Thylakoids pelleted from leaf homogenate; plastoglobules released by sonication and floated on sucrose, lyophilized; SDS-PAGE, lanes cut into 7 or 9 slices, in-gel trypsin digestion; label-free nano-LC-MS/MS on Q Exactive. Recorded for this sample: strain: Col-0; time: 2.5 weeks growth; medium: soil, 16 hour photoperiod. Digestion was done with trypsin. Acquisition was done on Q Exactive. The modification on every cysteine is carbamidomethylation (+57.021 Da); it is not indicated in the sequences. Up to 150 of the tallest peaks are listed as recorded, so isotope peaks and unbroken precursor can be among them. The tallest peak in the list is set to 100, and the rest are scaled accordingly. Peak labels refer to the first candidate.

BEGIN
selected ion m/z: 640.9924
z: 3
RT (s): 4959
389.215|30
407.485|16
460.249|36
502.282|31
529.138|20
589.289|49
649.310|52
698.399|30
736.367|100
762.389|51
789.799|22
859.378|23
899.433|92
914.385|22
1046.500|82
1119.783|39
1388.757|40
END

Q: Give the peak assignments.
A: 389.215 [y(4)], 460.249 [y(5)], 589.289 [y(6)], 736.367 [y(7)], 899.433 [y(8)], 1046.500 [y(9)], 649.310 [b(6)], 762.389 [b(7)]

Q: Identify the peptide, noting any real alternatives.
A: LAM[Oxidation]VAM[Oxidation]LIFYFEAGQGK
Probability: 99%

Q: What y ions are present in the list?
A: y4, y5, y6, y7, y8 and y9.